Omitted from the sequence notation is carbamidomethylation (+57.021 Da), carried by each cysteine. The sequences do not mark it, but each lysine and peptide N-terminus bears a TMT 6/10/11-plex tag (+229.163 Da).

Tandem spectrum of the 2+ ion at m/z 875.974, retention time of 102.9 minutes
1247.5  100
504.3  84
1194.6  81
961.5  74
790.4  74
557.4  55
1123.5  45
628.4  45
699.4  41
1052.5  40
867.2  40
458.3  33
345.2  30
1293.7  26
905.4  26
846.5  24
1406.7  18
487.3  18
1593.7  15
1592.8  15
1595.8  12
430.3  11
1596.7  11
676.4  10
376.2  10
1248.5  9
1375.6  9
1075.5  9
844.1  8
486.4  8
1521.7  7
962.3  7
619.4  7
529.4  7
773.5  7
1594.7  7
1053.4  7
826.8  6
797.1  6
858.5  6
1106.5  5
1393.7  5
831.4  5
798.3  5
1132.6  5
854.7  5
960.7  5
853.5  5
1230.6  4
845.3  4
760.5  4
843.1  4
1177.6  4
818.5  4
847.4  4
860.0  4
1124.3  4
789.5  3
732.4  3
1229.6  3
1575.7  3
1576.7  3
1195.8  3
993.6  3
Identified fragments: y1+ +K (376.2), y2+ +Q (504.3), y3+ +D (619.4), y4+ +G (676.4), y5+ +N (790.4), y6+ +D (905.4), y7+ +F (1052.5), y8+ +A (1123.5), y9+ +A (1194.6), y10+ +V (1293.7), y11+ +L (1406.7), b1+ +D (345.2), b2+ +L (458.3), b3+ +V (557.4), b4+ +A (628.4), b5+ +A (699.4), b6+ +F (846.5), b7+ +D (961.5), b8+ +N (1075.5), b9+ +G (1132.6), b10+ +D (1247.5), b11+ +Q (1375.6), y2-H2O+ (486.4), y2-NH3+ (487.3), y5-NH3+ (773.5), y8-NH3+ (1106.5), y9-NH3+ (1177.6), b10-H2O+ (1229.6), b10-NH3+ (1230.6), a2+ (430.3), a3+ (529.4), a6+ (818.5), precursor-H2O++ (867.2), b6+ iso1 (847.4), b7+ iso1 (962.3), y7+ iso1 (1053.4), y8+ iso1 (1124.3), y9+ iso1 (1195.8), b10+ iso1 (1248.5)
Proposed sequence: DLVAAFDNGDQK (confidence 99%)
Matched intensity: 86%; Source protein: LisH domain-containing protein ARMC9 (ARMC9, Q7Z3E5); Position in protein: 61-72; Order not fixed by the main ion series: none

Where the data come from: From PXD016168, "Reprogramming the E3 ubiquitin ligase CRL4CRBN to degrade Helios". Source species: Homo sapiens. Enzyme used for proteolysis: trypsin. Data were collected with CID fragmentation on Orbitrap Fusion Lumos. Fragment tolerance: 0.5 m/z.